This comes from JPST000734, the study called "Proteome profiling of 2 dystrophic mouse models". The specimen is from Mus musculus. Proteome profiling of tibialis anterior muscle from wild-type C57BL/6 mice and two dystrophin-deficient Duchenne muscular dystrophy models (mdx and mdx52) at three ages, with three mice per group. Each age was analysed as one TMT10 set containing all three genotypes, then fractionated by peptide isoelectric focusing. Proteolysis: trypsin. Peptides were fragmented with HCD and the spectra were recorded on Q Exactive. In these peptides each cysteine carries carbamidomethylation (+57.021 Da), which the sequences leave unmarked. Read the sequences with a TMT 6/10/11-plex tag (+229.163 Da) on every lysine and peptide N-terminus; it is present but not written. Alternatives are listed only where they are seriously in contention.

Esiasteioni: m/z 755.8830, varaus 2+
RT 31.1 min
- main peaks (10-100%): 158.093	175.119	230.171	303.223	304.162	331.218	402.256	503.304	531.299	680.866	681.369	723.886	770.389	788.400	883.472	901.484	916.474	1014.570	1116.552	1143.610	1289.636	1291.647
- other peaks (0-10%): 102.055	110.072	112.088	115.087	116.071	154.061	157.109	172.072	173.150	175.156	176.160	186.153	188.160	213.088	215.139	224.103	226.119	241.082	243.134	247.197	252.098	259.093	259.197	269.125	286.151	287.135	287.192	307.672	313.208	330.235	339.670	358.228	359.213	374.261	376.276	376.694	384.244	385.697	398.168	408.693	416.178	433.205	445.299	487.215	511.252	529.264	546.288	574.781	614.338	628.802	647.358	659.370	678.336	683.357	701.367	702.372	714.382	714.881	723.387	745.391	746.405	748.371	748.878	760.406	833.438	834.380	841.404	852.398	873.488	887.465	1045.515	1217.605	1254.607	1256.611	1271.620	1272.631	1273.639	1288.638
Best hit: TAEM[Oxidation]SSILEER
Match probability: 0.99
PTMs: oxidation on M4
Precursor mass error: -2.2 ppm
Bonds covered: 10 of 10
From protein: ATP synthase F(1) complex subunit alpha, mitochondrial (Atp5f1a, Q03265)
Position in protein: 48-58
Observed mass: 1509.751 Da
Termini: one end was not made by the enzyme
Marked peaks: 175.119 (y1 +R); 304.162 (y2 +E); 433.205 (y3 +E); 546.288 (y4 +L); 659.370 (y5 +I); 746.405 (y6 +S); 833.438 (y7 +S); 331.218 (b1 +T); 402.256 (b2 +A); 531.299 (b3 +E); 678.336 (b4 +M[Oxidation]); 852.398 (b6 +SS); 157.109 (y1-H2O); 158.093 (y1-NH3); 286.151 (y2-H2O); 287.135 (y2-NH3); 416.178 (y3-NH3); 529.264 (y4-NH3); 916.474 (y8-CH4SO); 1045.515 (y9-CH4SO); 1116.552 (y10-CH4SO); 384.244 (b2-H2O); 614.338 (b4-CH4SO); 701.367 (b5-CH4SO); 788.400 (b6-CH4SO); 834.380 (b6-H2O); 901.484 (b7-CH4SO); 1014.570 (b8-CH4SO); 1143.610 (b9-CH4SO); 303.223 (a1); 374.261 (a2); 503.304 (a3); 723.886 (p-CH4SO++); 102.055 (imm E); 112.088 (imm R-NH3); 230.171 (whole tag)